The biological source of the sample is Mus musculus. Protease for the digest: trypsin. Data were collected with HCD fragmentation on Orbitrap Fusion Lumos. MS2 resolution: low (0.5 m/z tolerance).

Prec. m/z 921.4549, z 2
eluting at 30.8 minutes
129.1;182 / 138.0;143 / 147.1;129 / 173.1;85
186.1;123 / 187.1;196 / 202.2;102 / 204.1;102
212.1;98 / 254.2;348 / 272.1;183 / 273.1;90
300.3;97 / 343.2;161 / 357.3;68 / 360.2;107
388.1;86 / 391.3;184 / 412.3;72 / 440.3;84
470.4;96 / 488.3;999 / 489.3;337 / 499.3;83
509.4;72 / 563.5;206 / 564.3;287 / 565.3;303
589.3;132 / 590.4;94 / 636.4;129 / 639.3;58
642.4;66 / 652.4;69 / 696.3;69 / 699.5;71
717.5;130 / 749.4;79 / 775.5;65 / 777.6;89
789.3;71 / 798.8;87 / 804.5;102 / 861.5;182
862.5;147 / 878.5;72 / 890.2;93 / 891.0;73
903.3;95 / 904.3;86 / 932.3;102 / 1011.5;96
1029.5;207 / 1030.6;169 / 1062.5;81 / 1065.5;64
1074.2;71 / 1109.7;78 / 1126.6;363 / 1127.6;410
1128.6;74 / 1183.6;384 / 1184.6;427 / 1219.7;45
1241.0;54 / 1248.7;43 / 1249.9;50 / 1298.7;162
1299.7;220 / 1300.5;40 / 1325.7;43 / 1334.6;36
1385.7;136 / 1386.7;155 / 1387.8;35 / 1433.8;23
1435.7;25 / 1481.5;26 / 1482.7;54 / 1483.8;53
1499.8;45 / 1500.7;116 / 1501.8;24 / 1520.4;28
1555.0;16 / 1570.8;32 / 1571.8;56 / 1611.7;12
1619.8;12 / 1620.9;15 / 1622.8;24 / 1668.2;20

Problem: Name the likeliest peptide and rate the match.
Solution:
* ASIANSDGPPAGSQTPPFK (confidence 0.99)

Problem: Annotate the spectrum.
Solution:
488.3,y4
1183.6,y12
1126.6,y11
254.2,b3-18
489.3,y4 iso1
1029.5,y10
391.3,y3
272.1,b3
861.5,y8
129.1,y1-18
1030.6,y10 iso1
1298.7,y13
343.2,b4
1385.7,y14
589.3,y5
717.5,y6
147.1,y1
804.5,y7
1011.5,y10-18
470.4,y4-18
440.3,b5-17
1109.7,y11-17
642.4,b7-17
1482.7,y15-17
1483.8,y15-17 iso1
1499.8,y15
1570.8,y16
1433.8,b16-18

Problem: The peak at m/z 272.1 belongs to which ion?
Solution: It is b3 at m/z 272.1: the first 3 residues (ASI), charge 1+.

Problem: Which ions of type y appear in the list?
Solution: y1, y3, y4, y5, y6, y7, y8, y10, y11, y12, y13, y14, y15 and y16.